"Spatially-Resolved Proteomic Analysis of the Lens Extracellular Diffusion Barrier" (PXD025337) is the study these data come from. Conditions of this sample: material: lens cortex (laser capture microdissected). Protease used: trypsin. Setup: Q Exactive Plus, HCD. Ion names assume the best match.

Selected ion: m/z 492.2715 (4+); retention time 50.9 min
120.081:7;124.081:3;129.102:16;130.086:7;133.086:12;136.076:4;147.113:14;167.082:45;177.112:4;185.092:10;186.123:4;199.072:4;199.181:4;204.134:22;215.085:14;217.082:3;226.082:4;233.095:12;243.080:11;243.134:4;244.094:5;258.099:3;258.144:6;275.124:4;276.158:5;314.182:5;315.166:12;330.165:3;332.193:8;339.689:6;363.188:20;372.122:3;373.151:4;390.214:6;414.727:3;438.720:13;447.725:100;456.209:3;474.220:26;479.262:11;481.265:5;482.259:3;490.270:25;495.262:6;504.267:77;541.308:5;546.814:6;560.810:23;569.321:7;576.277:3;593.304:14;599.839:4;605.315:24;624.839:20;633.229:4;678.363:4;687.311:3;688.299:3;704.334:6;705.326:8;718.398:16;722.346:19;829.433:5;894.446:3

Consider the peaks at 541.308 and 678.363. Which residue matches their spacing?
The spacing of 137.055 matches histidine (H), whose residue mass is 137.059.

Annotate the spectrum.
mz,ion
147.113,y1 +K
276.158,y2 +E
363.188,y3 +S
605.315,y5 +LE
718.398,y6 +L
541.308,b5
678.363,b6 +H
339.689,b6^2
390.214,b7^2 +T
894.446,b8 +D
447.725,b8^2
504.267,b9^2 +L
560.810,b10^2 +L
624.839,b11^2 +Q
129.102,y1-H2O
130.086,y1-NH3
258.144,y2-H2O
474.220,y4-H2O
829.433,y7-NH3
414.727,y7-H2O^2
438.720,b8-H2O^2
495.262,b9-H2O^2
199.072,int(TD-H2O)
217.082,int(TD)
243.134,int(LE)
330.165,int(TDL)

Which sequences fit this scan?
RLEAAHTDLLQLLESEK [secure, 99%]